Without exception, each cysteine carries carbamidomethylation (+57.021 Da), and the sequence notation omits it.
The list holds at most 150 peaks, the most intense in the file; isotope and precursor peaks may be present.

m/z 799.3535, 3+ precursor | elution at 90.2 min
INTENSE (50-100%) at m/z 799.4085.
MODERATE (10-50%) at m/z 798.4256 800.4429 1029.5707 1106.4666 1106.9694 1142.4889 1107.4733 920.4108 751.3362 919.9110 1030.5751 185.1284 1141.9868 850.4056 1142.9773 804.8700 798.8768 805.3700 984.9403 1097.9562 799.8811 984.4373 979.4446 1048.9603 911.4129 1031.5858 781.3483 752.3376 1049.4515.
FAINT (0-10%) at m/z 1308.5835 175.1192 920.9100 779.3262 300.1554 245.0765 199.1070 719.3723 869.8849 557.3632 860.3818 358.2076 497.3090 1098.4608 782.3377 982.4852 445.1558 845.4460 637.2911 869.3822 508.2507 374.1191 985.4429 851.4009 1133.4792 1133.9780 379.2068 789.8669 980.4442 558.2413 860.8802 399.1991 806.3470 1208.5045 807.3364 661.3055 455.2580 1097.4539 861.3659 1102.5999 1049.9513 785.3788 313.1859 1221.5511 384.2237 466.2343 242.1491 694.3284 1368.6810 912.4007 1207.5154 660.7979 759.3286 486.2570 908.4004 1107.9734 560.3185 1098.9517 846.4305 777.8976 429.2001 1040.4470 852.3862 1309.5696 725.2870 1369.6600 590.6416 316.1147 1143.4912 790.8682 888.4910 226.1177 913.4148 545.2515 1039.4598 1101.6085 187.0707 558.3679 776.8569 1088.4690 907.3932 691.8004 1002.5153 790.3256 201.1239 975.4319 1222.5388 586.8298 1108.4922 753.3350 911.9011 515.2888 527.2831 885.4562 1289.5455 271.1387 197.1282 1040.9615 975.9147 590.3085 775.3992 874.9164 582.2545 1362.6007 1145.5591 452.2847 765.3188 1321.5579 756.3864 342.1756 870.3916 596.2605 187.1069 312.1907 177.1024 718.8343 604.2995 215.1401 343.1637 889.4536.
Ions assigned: 175.1192 -> y1 +R; 379.2068 -> y3 +GF; 508.2507 -> y4 +E; 637.2911 -> y5 +E; 751.3362 -> y6 +N; 850.4056 -> y7 +V; 979.4446 -> y8 +E; 1221.5511 -> y10 +NQ; 1308.5835 -> y11 +S; 718.8343 -> y12(2+) +K; 804.8700 -> y14(2+) +GD; 869.3822 -> y15(2+) +E; 919.9110 -> y16(2+) +T; 984.4373 -> y17(2+) +E; 1048.9603 -> y18(2+) +E; 1106.4666 -> y19(2+) +D; 1141.9868 -> y20(2+) +A; 185.1284 -> b2 +IA; 300.1554 -> b3 +D; 429.2001 -> b4 +E; 558.2413 -> b5 +E; 1088.4690 -> b10; 1289.5455 -> b12 +SN; 545.2515 -> y9-18(2+); 860.3818 -> y15-18(2+); 975.4319 -> y17-18(2+); 975.9147 -> y17-17(2+); 1040.4470 -> y18-17(2+); 1097.4539 -> y19-18(2+); 1097.9562 -> y19-17(2+); 1133.4792 -> y20-17(2+); 765.3188 -> b14-17(2+); 187.0707 -> int. AD; 245.0765 -> int. DE; 316.1147 -> int. ADE; 343.1637 -> int. EVN; 374.1191 -> int. DEE; 445.1558 -> int. ADEE; 752.3376 -> y6 M+1; 753.3350 -> y6 M+2; 805.3700 -> y14(2+) M+1; 860.8802 -> y15-18(2+) M+1; 869.8849 -> y15(2+) M+1; 870.3916 -> y15(2+) M+2; 920.4108 -> y16(2+) M+1; 920.9100 -> y16(2+) M+2; 980.4442 -> y8 M+1; 984.9403 -> y17(2+) M+1; 985.4429 -> y17(2+) M+2; 1098.4608 -> y19-17(2+) M+1; 1106.9694 -> y19(2+) M+1; 1107.4733 -> y19(2+) M+2; 1107.9734 -> y19(2+) M+3; 1133.9780 -> y20-17(2+) M+1; 1142.4889 -> y20(2+) M+1
Peptide: IADEETEGDKSNQEVNEEGFR
Assignment confidence: confident
Calculated mass: 2395.0412 Da | Intensity explained: 46% | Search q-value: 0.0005 | Observed mass: 2395.039 Da | Order not shown by the fragments: G8-D9, G19-F20

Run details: The sample: organism: Synechococcus; treatment: cyanophage infection. Enzyme used for proteolysis: trypsin. Peptides were fragmented with HCD and the spectra were recorded on Q Exactive.